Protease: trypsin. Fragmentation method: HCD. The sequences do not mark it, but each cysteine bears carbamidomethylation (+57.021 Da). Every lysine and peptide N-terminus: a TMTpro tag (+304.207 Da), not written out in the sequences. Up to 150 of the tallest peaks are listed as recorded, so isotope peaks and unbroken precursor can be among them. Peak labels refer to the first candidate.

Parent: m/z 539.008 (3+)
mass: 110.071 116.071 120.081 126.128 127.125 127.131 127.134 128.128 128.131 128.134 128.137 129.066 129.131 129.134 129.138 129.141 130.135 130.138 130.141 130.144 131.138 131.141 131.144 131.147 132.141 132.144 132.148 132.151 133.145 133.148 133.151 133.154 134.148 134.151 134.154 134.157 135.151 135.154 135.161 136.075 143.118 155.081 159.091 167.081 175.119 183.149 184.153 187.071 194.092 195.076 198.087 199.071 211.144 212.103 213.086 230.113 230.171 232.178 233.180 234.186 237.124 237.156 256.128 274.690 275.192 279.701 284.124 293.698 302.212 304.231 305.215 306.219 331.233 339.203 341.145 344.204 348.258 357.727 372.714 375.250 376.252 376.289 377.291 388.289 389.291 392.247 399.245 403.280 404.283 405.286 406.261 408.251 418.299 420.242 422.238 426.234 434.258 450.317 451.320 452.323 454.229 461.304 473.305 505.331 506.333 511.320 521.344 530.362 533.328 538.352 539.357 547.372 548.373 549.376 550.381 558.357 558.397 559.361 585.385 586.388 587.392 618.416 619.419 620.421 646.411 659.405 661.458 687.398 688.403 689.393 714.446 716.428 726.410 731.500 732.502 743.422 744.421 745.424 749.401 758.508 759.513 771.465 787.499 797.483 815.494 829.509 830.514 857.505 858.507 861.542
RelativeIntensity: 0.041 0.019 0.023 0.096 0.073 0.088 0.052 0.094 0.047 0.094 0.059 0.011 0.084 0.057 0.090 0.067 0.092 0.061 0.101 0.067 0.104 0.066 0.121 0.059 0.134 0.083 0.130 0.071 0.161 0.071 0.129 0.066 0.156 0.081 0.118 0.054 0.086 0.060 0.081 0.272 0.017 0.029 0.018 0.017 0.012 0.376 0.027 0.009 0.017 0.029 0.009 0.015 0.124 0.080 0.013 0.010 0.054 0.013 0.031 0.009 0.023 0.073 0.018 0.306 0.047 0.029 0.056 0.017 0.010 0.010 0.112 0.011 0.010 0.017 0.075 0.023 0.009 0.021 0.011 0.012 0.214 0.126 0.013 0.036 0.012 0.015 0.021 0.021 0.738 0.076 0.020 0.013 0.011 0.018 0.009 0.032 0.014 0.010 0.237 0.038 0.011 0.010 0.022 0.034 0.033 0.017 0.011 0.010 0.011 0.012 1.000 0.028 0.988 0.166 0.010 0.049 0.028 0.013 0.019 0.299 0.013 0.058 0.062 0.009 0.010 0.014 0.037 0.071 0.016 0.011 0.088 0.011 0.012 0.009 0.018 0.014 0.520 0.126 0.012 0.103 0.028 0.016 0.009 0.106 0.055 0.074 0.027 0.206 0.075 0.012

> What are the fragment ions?
451.320 is y1 +K | 548.373 is y2 +P | 274.690 is y2(2+) | 661.458 is y3 +L | 331.233 is y3(2+) | 758.508 is y4 +P | 404.283 is b1 +V | 558.357 is b3 +PG | 687.398 is b4 +E | 744.421 is b5 +G | 857.505 is b6 +L | 726.410 is b5-18 | 376.289 is a1 | 530.362 is a3 | 659.405 is a4 | 716.428 is a5 | 829.509 is a6 | 533.328 is p-17(3+) | 155.081 is internal PG | 183.149 is internal LP-28 | 187.071 is internal GE | 211.144 is internal LP | 284.124 is internal PGE | 341.145 is internal PGEG | 454.229 is internal PGEGL | 305.215 is intact tag | 126.128 is reporter ion | 127.125 is reporter ion | 127.131 is reporter ion | 127.134 is reporter ion | 128.128 is reporter ion | 128.131 is reporter ion | 128.134 is reporter ion | 128.137 is reporter ion | 129.131 is reporter ion | 129.134 is reporter ion | 129.138 is reporter ion | 129.141 is reporter ion | 130.135 is reporter ion | 130.138 is reporter ion | 130.141 is reporter ion | 130.144 is reporter ion | 131.138 is reporter ion | 131.141 is reporter ion | 131.144 is reporter ion | 131.147 is reporter ion | 132.141 is reporter ion | 132.144 is reporter ion | 132.148 is reporter ion | 132.151 is reporter ion | 133.145 is reporter ion | 133.148 is reporter ion | 133.151 is reporter ion | 133.154 is reporter ion | 134.148 is reporter ion | 134.151 is reporter ion | 134.154 is reporter ion | 134.157 is reporter ion | 135.151 is reporter ion | 135.154 is reporter ion | 135.161 is reporter ion | 184.153 is internal LP-28 13C | 275.192 is y2(2+) 13C | 306.219 is intact tag 13C | 377.291 is a1 13C | 405.286 is b1 13C | 452.323 is y1 13C | 549.376 is y2 13C | 550.381 is y2 13C2 | 559.361 is b3 13C | 688.403 is b4 13C | 745.424 is b5 13C | 759.513 is y4 13C | 830.514 is a6 13C | 858.507 is b6 13C

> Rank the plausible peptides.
{"VPGEGLPLPK": 0.99}

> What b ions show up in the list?
b1, b3, b4, b5 and b6.

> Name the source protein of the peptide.
DnaJ homolog subfamily B member 1 (DNAJB1, P25685), residues 297 to 306.